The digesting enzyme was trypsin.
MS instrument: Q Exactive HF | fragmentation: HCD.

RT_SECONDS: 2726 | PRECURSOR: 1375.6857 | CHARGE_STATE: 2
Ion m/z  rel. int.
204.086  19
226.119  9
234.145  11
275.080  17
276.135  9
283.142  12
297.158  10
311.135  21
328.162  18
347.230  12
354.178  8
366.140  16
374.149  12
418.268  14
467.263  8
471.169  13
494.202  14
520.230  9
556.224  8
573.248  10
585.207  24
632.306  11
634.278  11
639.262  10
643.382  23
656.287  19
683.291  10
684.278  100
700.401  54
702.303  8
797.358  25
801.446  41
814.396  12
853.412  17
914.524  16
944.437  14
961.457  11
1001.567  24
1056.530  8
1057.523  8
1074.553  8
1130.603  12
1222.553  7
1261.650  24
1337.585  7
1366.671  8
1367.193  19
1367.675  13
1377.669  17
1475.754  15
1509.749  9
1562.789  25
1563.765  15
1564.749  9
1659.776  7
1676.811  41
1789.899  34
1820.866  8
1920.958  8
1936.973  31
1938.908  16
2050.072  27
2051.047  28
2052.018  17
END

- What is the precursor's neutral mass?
  2749.357 Da [(m/z − 1.00728) × 2].

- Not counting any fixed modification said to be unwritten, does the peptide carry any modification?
  Yes; carbamidomethylation on C5.

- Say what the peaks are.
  [(234.145, "y2"), (347.230, "y3"), (418.268, "y4"), (643.382, "y6"), (700.401, "y7"), (801.446, "y8"), (914.524, "y9"), (1001.567, "y10"), (1130.603, "y11"), (1261.650, "y12"), (1475.754, "y14"), (1562.789, "y15"), (1676.811, "y16"), (1789.899, "y17"), (1936.973, "y18"), (2050.072, "y19"), (328.162, "b4"), (814.396, "b8"), (961.457, "b9"), (1074.553, "b10"), (1659.776, "y16-NH3"), (311.135, "b4-NH3"), (471.169, "b5-NH3"), (585.207, "b6-NH3"), (683.291, "b7-H2O"), (684.278, "b7-NH3"), (797.358, "b8-NH3"), (944.437, "b9-NH3"), (1056.530, "b10-H2O"), (1057.523, "b10-NH3"), (1366.671, "precursor-H2O 2+"), (226.119, "PQ internal"), (275.080, "C(+57.02)N internal"), (283.142, "GPQ internal"), (297.158, "PQA internal"), (354.178, "GPQA internal"), (374.149, "C(+57.02)NV internal")]

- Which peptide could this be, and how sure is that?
  #1 QGAAC(+57.02)NVLFLNSVDMESLTGPQAISK (0.99)

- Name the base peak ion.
  The ion observed at m/z 684.278 is b7-NH3. It represents the first 7 residues (QGAACNV), charge 1+ after loss of ammonia.

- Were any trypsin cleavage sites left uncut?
  Missed cleavages: none.

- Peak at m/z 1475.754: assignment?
  m/z 1475.754, ion y14, the last 14 residues (VDMESLTGPQAISK), charge 1+.